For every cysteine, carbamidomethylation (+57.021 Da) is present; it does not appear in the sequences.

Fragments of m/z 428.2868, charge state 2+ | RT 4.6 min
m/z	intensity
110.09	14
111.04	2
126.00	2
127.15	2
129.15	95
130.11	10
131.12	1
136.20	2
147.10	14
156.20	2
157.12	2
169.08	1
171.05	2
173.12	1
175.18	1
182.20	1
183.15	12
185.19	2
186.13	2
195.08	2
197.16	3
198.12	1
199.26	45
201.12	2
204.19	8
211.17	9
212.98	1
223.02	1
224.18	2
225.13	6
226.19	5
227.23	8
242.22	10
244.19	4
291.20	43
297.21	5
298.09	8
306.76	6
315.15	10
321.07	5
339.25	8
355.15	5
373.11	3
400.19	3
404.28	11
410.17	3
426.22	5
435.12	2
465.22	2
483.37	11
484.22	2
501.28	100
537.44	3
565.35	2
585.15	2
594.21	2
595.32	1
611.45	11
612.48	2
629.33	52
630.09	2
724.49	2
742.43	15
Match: LLKPISGK (0.99)
Calculated monoisotopic mass: 854.5589 Da
Matched intensity: 73%
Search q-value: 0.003
Neutral mass: 854.559 Da
Order not shown by the fragments: none
Ion assignments: 501.28 y5 | 129.15 y1-18 | 629.33 y6 | 199.26 a2 | 291.20 y3 | 742.43 y7 | 147.10 y1 | 483.37 y5-18 | 611.45 y6-18 | 404.28 y4 | 315.15 y6^2+ | 242.22 y5-18^2+ | 227.23 b2 | 204.19 y2 | 537.44 a5 | 724.49 y7-18 | 612.48 y6-18 M+1

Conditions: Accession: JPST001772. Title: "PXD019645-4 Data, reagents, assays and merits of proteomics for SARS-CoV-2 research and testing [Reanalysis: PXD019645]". Enzyme: trypsin. The experiment used Orbitrap Fusion Lumos as its mass spectrometer. Fragments were measured at unit resolution, so match them within 0.5 m/z.